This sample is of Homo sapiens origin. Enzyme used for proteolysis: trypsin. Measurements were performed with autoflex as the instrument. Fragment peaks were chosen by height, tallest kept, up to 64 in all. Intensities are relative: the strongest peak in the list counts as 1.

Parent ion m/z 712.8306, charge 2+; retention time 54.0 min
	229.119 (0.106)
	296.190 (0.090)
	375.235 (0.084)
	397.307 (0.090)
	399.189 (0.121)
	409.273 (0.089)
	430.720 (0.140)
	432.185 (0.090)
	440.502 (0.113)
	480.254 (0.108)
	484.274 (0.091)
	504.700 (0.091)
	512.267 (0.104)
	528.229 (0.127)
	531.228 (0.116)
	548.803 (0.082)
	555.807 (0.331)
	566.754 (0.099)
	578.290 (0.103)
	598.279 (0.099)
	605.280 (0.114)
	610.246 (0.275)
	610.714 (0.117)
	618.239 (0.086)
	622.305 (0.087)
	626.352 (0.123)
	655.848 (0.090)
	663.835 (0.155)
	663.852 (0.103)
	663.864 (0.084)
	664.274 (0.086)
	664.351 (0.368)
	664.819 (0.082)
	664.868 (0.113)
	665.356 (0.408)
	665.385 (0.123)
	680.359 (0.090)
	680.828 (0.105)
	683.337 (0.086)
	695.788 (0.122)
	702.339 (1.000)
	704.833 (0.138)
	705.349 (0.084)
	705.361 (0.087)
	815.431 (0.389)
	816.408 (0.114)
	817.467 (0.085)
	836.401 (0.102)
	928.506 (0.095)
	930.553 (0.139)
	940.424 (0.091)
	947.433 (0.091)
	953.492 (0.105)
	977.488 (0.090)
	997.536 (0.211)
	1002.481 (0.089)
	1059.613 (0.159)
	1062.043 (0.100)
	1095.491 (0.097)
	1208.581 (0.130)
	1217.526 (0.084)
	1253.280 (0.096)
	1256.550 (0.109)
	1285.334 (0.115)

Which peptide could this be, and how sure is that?
SEIS[Phospho]LLPSDIDR
Certainty: 0.99

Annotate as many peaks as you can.
b4-H3PO4	399.189
b5-H3PO4	512.267
int. PSDID	528.229
y10-H3PO4²⁺	555.807
y5	605.280
b5	610.246
precursor-H3PO4²⁺	663.852
y6	702.339
y7	815.431
y8	928.506
y9-H3PO4	997.536
y9	1095.491
y10	1208.581

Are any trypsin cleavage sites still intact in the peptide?
It has none.

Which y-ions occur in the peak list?
y5, y6, y7, y8, y9 and y10.